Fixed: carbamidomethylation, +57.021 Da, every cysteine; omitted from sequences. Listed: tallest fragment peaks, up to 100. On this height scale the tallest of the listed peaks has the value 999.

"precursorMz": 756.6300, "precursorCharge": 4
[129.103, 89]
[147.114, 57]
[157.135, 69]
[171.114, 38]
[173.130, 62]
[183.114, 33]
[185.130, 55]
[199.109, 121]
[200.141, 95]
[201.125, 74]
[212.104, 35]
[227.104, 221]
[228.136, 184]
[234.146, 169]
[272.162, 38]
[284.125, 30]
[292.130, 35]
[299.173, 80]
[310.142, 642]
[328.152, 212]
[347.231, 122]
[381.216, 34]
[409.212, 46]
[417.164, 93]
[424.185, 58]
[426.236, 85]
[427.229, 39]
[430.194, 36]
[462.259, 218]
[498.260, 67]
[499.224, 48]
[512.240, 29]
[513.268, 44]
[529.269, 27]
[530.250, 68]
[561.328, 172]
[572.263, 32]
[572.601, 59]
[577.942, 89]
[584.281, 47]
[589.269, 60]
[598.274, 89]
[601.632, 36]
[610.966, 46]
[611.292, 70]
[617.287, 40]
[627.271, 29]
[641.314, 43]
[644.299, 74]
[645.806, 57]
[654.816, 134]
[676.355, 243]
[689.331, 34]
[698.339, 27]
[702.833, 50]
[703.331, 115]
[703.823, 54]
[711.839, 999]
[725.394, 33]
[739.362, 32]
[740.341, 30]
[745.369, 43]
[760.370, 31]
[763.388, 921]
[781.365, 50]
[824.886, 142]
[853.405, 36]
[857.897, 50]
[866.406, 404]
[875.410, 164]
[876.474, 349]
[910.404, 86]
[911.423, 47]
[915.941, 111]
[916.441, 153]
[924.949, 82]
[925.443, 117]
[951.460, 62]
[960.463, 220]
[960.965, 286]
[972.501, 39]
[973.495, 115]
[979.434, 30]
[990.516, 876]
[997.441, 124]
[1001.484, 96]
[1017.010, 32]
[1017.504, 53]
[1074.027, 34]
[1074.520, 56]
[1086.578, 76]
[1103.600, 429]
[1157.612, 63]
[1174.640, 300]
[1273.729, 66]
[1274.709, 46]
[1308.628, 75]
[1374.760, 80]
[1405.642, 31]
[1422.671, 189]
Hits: {"KENQGSHESPTLNPETVAINLSDVDLSK isolated at M+1": 0.90}
Chemical formula: C127H208N36O49 | Calculated mass: 3021.4891 Da | Matched intensity: 88% | Bonds covered: 21 of 27 | Protein: Tumor necrosis factor receptor superfamily member 6 (FAS, P25445) | Residues: 204-231 | Taxon: Homo sapiens | Observed mass: 3022.491 Da (M+1 peak) | Order not fixed by the main ion series: K1-S6, P10-T11
Identified fragments:
  147.114 y1
  234.146 y2
  347.231 y3
  462.259 y4
  561.328 y5
  676.355 y6
  763.388 y7
  876.474 y8
  990.516 y9
  1103.600 y10
  1174.640 y11
  1374.760 y13
  644.299 b6
  781.365 b7
  910.404 b8
  997.441 b9
  499.224 b9(2+)
  598.274 b11(2+)
  1308.628 b12
  654.816 b12(2+)
  1422.671 b13
  711.839 b13(2+)
  760.370 b14(2+)
  824.886 b15(2+)
  875.410 b16(2+)
  924.949 b17(2+)
  960.463 b18(2+)
  1017.010 b19(2+)
  1074.027 b20(2+)
  129.103 y1-H2O
  272.162 y5-H2O(2+)
  972.501 y9-H2O
  973.495 y9-NH3
  1086.578 y10-NH3
  1157.612 y11-NH3
  979.434 b9-H2O
  589.269 b11-H2O(2+)
  645.806 b12-H2O(2+)
  1405.642 b13-NH3
  702.833 b13-H2O(2+)
  703.331 b13-NH3(2+)
  866.406 b16-H2O(2+)
  915.941 b17-H2O(2+)
  916.441 b17-NH3(2+)
  951.460 b18-H2O(2+)
  157.135 int AI-CO
  171.114 int VA
  173.130 int TV-CO
  183.114 int TV-H2O
  185.130 int AI
  199.109 int PT
  200.141 int LN-CO
  201.125 int TV
  212.104 int NP
  227.104 int PE
  228.136 int LN
  299.173 int AIN
  310.142 int PET-H2O
  328.152 int PET
  417.164 int SDVD
  426.236 int PTLN
  430.194 int NLSD
  498.260 int PETVA
  925.443 b17(2+) 13C
  960.965 b18(2+) 13C
  1017.504 b19(2+) 13C
  1074.520 b20(2+) 13C

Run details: The material is from Homo sapiens. Enzyme used for proteolysis: trypsin. Dissociation method: HCD.